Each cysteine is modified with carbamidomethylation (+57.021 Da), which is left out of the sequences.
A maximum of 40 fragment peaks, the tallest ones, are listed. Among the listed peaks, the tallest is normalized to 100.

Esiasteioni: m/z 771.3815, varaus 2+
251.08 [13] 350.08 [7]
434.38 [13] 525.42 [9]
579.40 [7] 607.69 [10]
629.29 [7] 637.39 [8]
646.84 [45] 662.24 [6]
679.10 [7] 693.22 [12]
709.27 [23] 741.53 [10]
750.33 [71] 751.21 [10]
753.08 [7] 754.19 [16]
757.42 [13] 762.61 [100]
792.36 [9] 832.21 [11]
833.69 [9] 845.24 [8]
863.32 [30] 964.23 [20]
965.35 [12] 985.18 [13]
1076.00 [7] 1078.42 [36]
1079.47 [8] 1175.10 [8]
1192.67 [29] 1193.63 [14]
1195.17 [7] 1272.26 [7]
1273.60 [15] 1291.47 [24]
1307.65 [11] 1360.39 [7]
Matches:
- SYVNNTLGN(+0.98)GSTVSK [55%]
Assigned peaks:
- 434.38: y4
- 693.22: y7
- 750.33: y8
- 863.32: y9
- 1078.42: y11
- 1192.67: y12
- 251.08: b2
- 350.08: b3
- 679.10: b6
- 792.36: b7
- 845.24: y9-H2O
- 1273.60: y13-H2O
- 637.39: y13-H2O(2+)
- 662.24: b6-NH3
- 832.21: b8-NH3
- 964.23: b9 or y10
- 1291.47: y13 or b13-NH3
- 762.61: prec-H2O(2+)
- 751.21: y8 M+1
- 1079.47: y11 M+1
- 1193.63: y12 M+1

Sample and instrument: Material from Lactiplantibacillus plantarum WCFS1 was analysed. Digestion of the proteins employed trypsin. Fragmentation was carried out by CID, with LTQ Orbitrap as the instrument. Fragments were measured at unit resolution, so match them within 0.5 m/z.